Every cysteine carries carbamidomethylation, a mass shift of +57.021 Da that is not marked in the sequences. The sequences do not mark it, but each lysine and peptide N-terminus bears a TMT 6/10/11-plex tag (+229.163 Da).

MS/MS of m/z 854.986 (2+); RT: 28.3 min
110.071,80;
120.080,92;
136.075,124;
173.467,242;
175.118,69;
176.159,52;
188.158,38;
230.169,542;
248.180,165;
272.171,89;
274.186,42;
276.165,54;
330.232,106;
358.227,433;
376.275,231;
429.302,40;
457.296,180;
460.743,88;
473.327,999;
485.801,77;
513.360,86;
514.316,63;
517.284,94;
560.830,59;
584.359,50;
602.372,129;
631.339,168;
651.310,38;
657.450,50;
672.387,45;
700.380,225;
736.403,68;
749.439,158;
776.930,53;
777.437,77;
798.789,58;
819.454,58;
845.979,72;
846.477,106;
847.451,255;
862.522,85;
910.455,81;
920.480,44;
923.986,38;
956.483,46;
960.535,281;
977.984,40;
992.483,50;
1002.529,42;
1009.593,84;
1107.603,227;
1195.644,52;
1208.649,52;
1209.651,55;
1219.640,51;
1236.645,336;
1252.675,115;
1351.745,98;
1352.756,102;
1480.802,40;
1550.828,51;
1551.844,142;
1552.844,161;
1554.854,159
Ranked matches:
  QVGGEFLFEPK - 99%
Cleavages seen: 9 of 10
Matched peaks:
110.071,80 ?;
120.080,92 immonium F;
136.075,124 ?;
173.467,242 ?;
175.118,69 ?;
176.159,52 ?;
188.158,38 ?;
230.169,542 whole tag;
248.180,165 ?;
272.171,89 ?;
274.186,42 ?;
276.165,54 ?;
330.232,106 a1;
358.227,433 b1;
376.275,231 y1;
429.302,40 a2;
457.296,180 b2;
460.743,88 ?;
473.327,999 y2;
485.801,77 ?;
513.360,86 ?;
514.316,63 b3;
517.284,94 ?;
560.830,59 ?;
584.359,50 y3-H2O;
602.372,129 y3;
631.339,168 ?;
651.310,38 ?;
657.450,50 ?;
672.387,45 a5;
700.380,225 b5;
736.403,68 ?;
749.439,158 y4;
776.930,53 ?;
777.437,77 ?;
798.789,58 ?;
819.454,58 a6;
845.979,72 precursor-H2O++;
846.477,106 precursor-NH3++;
847.451,255 b6;
862.522,85 y5;
910.455,81 ?;
920.480,44 ?;
923.986,38 ?;
956.483,46 ?;
960.535,281 b7;
977.984,40 ?;
992.483,50 ?;
1002.529,42 ?;
1009.593,84 y6;
1107.603,227 b8;
1195.644,52 y8;
1208.649,52 a9;
1209.651,55 a9 isotope;
1219.640,51 ?;
1236.645,336 b9;
1252.675,115 y9;
1351.745,98 y10;
1352.756,102 y10 isotope;
1480.802,40 ?;
1550.828,51 ?;
1551.844,142 ?;
1552.844,161 ?;
1554.854,159 ?

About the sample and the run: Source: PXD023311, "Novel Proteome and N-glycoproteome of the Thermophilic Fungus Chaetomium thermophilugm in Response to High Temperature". Source organism: Thermochaetoides thermophila. Experimental condition: strain: CGMCC 3.17990; material: mycelium; medium: CCM medium; time: 3 days growth; temperature: 30, 50 and 55 °C mixed in one TMT set; fraction: 3. The digest was prepared with trypsin. Fragmentation: HCD; instrument: Q Exactive Plus.